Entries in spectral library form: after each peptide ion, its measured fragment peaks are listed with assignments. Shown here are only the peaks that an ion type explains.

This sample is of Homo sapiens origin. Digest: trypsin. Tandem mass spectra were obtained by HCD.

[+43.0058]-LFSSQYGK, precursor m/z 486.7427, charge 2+
147.113 65 y1
157.097 250 b1
204.134 132 y2
216.099 28 int. SQ
303.129 68 int. SSQ
304.166 75 b2
367.197 328 y3
477.243 28 y4-H2O
478.229 77 b4
495.252 53 y4
582.288 255 y5
651.314 63 y6-H2O
669.320 999 y6
816.389 825 y7
ID confidence: 99%

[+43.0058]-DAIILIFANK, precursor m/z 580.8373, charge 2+
120.081 231 immonium F
129.103 289 y1-H2O
131.045 81 a1
147.113 108 y1
159.040 180 b1
199.181 258 int. II-CO
202.083 119 a2
212.067 59 b2-H2O
227.176 316 int. II
230.077 999 b2
244.130 111 y2-NH3
261.156 346 y2
315.167 441 a3
332.194 398 y3
340.260 143 int. IIL
343.162 861 b3
374.244 106 int. LIF
445.281 116 int. LIFA
456.246 343 b4
462.234 68 y4-NH3
479.262 538 y4
569.330 103 b5
592.346 411 y5
705.430 635 y6
818.514 660 y7
931.599 64 y8
ID confidence: 90%
Other possibilities: [+43.0058]-DALLLIFANK - 10%

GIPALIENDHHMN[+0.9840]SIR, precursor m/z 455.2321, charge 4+
102.056 96 immonium E
104.053 90 immonium M
110.072 346 immonium H
141.103 457 int. PA-CO
143.118 999 a2
157.134 226 int. AL-CO
169.098 571 int. PA
171.113 149 b2
175.120 360 y1
183.150 164 int. IP-CO
185.129 121 int. AL
211.145 135 int. IP
282.182 279 int. IPA
288.204 89 y2
375.236 646 y3
379.684 116 y6 2+
448.215 156 y7 2+
490.263 328 y4
618.268 98 y10-H2O 2+
618.766 112 y10-H2O 2+ M+1
621.305 227 y5
627.270 135 y10 2+
627.775 140 y10 2+ M+1
683.814 145 y11 2+
684.315 148 y11 2+ M+1
740.355 91 y12 2+
740.856 103 y12 2+ M+1
758.364 170 y6
ID confidence: 99%

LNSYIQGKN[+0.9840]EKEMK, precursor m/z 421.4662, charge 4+
101.071 117 immonium Q
102.055 148 immonium E
129.102 730 y1-H2O
130.086 153 y1-NH3
136.075 999 immonium Y
147.112 275 y1
174.087 120 int. NS-CO
202.082 100 int. NS
211.107 173 b2-NH3
223.107 613 int. SY-CO
228.134 176 b2
242.149 117 int. IQ
251.102 367 int. SY
278.153 274 y2
323.665 219 y5-H2O 2+
332.669 109 y5 2+
482.741 162 y8 2+
537.764 227 y9-H2O 2+
538.258 406 y9-NH3 2+
546.769 261 y9 2+
603.312 559 y10 2+
664.333 170 y5
684.843 203 y11 2+
728.363 120 y12 2+
779.358 261 y6
964.476 135 y8
ID confidence: 99%

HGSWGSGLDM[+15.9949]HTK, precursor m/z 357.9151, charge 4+
110.072 999 immonium H
129.103 378 y1-H2O
130.086 213 y1-NH3
147.113 271 y1
159.092 370 immonium W
167.093 68 a2
195.088 348 b2
248.161 177 y2
282.120 106 b3
367.210 70 y3-H2O
385.220 71 y3
583.284 136 y5-CH4SO
647.283 126 y5
ID confidence: 99%

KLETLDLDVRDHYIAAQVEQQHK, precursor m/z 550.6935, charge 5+
110.072 316 immonium H
129.103 801 y1-H2O
136.076 999 immonium Y
187.145 378 int. TL-CO
215.140 325 int. TL
284.173 272 y2
456.241 346 b8-NH3 2+
479.263 574 b12 3+
484.252 231 y8 2+
519.773 584 y9 2+
523.269 279 y4-NH3
540.291 392 y4
547.292 237 p-NH3 5+
547.489 311 p-NH3 5+ M+1
547.691 260 p-NH3 5+ M+2
576.315 359 y10 2+
594.987 558 b15 3+
618.665 295 b16 3+
651.324 287 y5-H2O
669.334 737 y5
700.392 371 b6
718.383 837 b12 2+
722.367 220 y18 3+
768.403 439 y6
799.915 397 b13 2+
927.494 250 b16 2+
928.500 478 b8
1038.538 232 y9
ID confidence: 99%